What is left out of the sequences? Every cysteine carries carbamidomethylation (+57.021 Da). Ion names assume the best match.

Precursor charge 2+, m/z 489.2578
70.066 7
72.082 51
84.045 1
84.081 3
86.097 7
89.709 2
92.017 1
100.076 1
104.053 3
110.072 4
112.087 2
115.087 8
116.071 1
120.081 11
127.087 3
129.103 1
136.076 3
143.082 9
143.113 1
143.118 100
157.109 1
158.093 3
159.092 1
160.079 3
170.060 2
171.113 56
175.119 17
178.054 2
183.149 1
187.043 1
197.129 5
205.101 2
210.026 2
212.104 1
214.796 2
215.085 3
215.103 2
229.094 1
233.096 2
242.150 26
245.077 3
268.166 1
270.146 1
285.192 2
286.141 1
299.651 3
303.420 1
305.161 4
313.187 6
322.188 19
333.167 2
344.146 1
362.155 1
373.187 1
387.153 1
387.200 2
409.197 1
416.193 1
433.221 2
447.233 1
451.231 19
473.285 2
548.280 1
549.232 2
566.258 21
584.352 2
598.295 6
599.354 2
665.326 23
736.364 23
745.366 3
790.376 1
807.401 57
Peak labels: y1 +R (175.119); y2 +F (322.188); y3 +E (451.231); y4 +D (566.258); y5 +V (665.326); y5^2+ (333.167); y6 +A (736.364); y7 +A (807.401); b2 +AV (171.113); b3 +A (242.150); b4 +A (313.187); y1-18 (157.109); y1-17 (158.093); y2-17 (305.161); y3-18 (433.221); y4-17 (549.232); y7-17 (790.376); a2 (143.118); a4 (285.192); AA-28 internal (115.087); AA internal (143.082); VD internal (215.103); DE internal (245.077); AVD internal (286.141); VDE internal (344.146); imm. V (72.082); imm. E-18 (84.045); imm. R-17 (112.087); imm. F (120.081)
Leading candidate: AVAAVDEFR - confident, 99%
Mods: none
Calculated mass: 976.4978 Da
Precursor error: +3.3 ppm
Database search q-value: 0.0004
Order not fixed by the main ion series: A1-V2

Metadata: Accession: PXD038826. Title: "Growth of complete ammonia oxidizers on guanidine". The biological source of the sample is Candidatus Nitrospira inopinata. Proteolysis: trypsin. The peptide ions were fragmented by HCD; the mass spectrometer was Q Exactive HF.